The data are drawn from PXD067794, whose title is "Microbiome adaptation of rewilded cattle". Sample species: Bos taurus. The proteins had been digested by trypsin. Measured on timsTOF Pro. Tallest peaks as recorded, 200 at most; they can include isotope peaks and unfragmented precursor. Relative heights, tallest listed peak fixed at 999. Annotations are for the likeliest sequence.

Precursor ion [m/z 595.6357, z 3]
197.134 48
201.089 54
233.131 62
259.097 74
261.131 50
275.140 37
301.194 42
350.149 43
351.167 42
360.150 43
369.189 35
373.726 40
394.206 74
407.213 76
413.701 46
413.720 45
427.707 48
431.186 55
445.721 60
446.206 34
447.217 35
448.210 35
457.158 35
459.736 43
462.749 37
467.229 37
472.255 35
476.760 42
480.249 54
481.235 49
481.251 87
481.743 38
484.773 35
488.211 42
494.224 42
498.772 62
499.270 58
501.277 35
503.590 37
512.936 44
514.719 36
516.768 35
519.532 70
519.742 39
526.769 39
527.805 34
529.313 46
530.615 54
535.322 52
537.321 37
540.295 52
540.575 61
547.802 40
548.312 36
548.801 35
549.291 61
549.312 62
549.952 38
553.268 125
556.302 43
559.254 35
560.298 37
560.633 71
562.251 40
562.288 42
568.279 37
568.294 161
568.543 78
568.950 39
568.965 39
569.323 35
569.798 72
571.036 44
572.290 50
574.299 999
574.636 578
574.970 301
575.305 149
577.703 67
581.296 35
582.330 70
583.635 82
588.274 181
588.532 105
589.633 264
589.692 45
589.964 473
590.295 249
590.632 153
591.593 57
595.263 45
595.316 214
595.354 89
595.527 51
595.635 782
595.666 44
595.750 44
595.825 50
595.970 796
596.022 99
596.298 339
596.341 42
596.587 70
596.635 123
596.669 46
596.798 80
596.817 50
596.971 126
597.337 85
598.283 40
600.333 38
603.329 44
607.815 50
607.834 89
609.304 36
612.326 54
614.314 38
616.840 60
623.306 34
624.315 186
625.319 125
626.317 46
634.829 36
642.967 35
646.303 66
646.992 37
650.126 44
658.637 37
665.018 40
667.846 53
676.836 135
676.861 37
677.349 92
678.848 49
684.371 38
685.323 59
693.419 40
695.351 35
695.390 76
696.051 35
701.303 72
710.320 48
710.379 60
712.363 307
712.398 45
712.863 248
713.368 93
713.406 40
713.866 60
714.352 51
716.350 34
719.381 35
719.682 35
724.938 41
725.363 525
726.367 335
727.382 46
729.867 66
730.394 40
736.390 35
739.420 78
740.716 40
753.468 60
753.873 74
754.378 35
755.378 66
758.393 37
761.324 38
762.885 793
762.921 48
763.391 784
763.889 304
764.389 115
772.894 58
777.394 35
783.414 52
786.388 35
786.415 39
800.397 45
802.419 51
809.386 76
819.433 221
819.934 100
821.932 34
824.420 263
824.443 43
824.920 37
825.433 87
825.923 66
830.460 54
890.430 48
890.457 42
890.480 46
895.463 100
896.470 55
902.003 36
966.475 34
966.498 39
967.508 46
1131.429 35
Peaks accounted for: 553.27 y4, 624.32 y5 +A, 725.36 y6 +T, 824.42 y7 +V, 895.46 y8 +A, 966.50 y9 +A, 547.80 y10^2+ +K, 612.33 y11^2+ +E, 676.84 y12^2+ +E, 712.36 y13^2+ +A, 762.89 y14^2+ +T, 819.43 y15^2+ +L, 261.13 b2 +M[Oxidation]L, 562.25 b5 +TAE, 890.43 b8 +EKA, 445.72 b8^2+, 481.24 b9^2+ +A, 581.30 b11^2+ +VT, 603.33 y11-18^2+, 667.85 y12-18^2+, 753.87 y14-18^2+, 572.29 b11-18^2+, 607.82 b12-18^2+, 233.13 a2, 574.30 precursor-64^3+, 589.63 precursor-18^3+, 589.96 precursor-17^3+, 595.64 precursor^3+, 350.15 internal-FW[Oxidation], 574.64 precursor-64^3+ iso1, 574.97 precursor-64^3+ iso2, 575.31 precursor-64^3+ iso3, 590.30 precursor-17^3+ iso1, 590.63 precursor-17^3+ iso2, 625.32 y5 iso1, 626.32 y5 iso2, 712.86 y13^2+ iso1, 713.37 y13^2+ iso2, 713.87 y13^2+ iso3, 726.37 y6 iso1, 754.38 y14-18^2+ iso1, 763.39 y14^2+ iso1, 763.89 y14^2+ iso2, 764.39 y14^2+ iso3, 819.93 y15^2+ iso1, 896.47 y8 iso1, 967.51 y9 iso1
Peptide call: M[Oxidation]LTAEEKAAVTAFW[Oxidation]GK
Confidence: fair, 70%
Could also be: something unlisted [speculative, 30%]